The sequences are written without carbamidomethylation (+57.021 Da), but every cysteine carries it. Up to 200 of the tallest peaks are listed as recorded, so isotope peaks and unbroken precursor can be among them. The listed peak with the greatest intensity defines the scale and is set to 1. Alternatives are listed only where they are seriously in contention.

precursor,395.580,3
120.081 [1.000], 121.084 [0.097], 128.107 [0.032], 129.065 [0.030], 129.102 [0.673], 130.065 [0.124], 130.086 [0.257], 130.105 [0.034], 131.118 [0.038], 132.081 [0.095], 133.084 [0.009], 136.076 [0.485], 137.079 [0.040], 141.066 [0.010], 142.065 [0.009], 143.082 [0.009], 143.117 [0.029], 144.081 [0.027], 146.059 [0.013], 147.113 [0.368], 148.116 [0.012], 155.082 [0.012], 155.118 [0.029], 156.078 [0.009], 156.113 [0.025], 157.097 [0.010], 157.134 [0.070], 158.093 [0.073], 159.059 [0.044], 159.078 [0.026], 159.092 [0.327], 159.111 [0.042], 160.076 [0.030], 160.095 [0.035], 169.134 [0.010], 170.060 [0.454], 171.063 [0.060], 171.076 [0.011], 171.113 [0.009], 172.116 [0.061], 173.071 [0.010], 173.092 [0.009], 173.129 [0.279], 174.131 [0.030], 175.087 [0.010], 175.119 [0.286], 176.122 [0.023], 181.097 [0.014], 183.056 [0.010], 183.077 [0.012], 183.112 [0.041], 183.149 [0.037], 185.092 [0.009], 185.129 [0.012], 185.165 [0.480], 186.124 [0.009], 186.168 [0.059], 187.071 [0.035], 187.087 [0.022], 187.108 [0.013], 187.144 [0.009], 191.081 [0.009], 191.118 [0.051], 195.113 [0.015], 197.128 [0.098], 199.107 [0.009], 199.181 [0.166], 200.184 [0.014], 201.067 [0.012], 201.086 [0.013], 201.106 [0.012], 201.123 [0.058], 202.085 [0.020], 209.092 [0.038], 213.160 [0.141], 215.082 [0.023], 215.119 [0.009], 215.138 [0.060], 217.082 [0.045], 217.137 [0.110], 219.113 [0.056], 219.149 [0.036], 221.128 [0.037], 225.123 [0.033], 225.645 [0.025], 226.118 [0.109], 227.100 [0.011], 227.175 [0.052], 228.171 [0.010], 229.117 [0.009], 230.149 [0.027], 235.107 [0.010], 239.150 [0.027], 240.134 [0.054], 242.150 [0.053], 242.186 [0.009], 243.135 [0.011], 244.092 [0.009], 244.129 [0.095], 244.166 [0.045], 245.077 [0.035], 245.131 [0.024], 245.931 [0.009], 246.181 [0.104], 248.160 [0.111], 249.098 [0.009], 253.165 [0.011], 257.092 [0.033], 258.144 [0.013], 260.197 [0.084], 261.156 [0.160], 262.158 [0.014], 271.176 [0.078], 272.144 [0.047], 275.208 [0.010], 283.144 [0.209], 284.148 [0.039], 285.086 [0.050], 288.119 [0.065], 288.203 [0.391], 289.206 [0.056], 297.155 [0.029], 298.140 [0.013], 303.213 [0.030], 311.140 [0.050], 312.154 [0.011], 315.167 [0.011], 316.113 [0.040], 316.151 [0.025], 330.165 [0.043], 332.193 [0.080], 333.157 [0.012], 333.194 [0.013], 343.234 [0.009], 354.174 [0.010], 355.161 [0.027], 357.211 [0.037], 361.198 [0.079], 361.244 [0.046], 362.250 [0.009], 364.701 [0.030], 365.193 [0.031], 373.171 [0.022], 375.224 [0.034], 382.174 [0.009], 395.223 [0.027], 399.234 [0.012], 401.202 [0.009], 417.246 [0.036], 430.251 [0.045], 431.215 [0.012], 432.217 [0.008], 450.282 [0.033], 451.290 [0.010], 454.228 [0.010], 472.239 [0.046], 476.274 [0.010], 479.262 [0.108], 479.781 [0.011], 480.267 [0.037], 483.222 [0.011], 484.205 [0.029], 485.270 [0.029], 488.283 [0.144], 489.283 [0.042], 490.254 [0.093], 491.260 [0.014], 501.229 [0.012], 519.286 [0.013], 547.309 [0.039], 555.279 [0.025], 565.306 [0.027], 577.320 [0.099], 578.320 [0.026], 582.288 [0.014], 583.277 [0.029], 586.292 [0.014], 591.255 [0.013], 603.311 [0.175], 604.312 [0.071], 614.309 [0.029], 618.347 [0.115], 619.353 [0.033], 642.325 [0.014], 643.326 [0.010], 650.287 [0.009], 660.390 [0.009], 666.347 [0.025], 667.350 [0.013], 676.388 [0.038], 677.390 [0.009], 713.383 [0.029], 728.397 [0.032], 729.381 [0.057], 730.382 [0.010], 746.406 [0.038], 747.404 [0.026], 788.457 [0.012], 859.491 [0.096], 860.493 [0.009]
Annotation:
129.10 y1-H2O
130.09 y1-NH3
130.11 y1-H2O isotope
147.11 y1
148.12 y1 isotope
199.18 a2
200.18 a2 isotope
227.18 b2
228.17 y2-H2O
246.18 y2
357.21 y3-H2O
364.70 y6-H2O++
365.19 y6-NH3++
375.22 y3
430.25 y7++
472.24 y4-H2O
479.78 y8++
490.25 y4
491.26 y4 isotope
618.35 y5
619.35 y5 isotope
728.40 y6-H2O
729.38 y6-NH3
730.38 y6-NH3 isotope
746.41 y6
747.40 y6 isotope
859.49 y7
860.49 y7 isotope
Rank 1: ILVLQKDEVK
Confidence in the match: 99%
Modified residues: none
Theoretical neutral mass: 1183.7176 Da
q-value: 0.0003
Source protein: Abortive phage infection protein C-terminal domain-containing protein (TDE_0910, Q73P89)
Location: 195-204
Species: Treponema denticola

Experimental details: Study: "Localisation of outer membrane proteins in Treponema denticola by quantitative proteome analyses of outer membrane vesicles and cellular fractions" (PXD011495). The specimen is from Treponema denticola ATCC 35405. Experimental condition: strain: ATCC 35405. The protease here was trypsin. These spectra were measured on Q Exactive.